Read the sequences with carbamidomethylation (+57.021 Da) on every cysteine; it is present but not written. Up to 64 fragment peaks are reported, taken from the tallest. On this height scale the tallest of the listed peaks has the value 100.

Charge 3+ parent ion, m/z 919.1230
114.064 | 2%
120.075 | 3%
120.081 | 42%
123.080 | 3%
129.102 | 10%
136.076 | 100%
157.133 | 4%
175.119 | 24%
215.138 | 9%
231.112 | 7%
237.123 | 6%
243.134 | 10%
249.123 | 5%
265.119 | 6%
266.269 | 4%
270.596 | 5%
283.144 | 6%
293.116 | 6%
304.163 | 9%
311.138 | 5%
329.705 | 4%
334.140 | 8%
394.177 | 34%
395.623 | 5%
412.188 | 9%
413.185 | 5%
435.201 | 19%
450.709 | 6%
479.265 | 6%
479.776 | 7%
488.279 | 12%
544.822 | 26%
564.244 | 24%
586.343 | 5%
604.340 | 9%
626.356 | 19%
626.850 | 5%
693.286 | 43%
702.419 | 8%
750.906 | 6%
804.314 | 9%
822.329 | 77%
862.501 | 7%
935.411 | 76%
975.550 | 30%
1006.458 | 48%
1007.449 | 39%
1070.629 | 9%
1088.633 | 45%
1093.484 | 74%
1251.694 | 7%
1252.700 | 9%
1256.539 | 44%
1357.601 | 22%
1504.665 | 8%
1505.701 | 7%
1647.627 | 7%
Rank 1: ELFKLATTALYFTYSALEEEMER - 0.99
Modified residues: none
Mass error: +0.3 ppm
Backbone bonds with an ion: 16 of 22
Taxon: Homo sapiens
Stretches of unproven order: E1-L2, F3-A6, T7-A9
Ions assigned:
mz,ion
175.119,y1+
304.163,y2+
435.201,y3+
564.244,y4+
693.286,y5+
822.329,y6+
935.411,y7+
1006.458,y8+
1093.484,y9+
1256.539,y10+
1357.601,y11+
1504.665,y12+
243.134,b2+
702.419,b6+
975.550,b9+
488.279,b9++
1088.633,b10+
544.822,b10++
1251.694,b11+
626.356,b11++
804.314,y6-H2O+
1070.629,b10-H2O+
215.138,a2+
231.112,int FT-H2O
237.123,int TY-CO
249.123,int FT
265.119,int TY
283.144,int YF-CO
311.138,int YF
394.177,int YFT-H2O
412.188,int YFT
120.081,imm. F
136.076,imm. Y
1252.700,b11+ 13C

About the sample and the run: organism=Homo sapiens. The sample was digested using trypsin. The fragments were produced by HCD.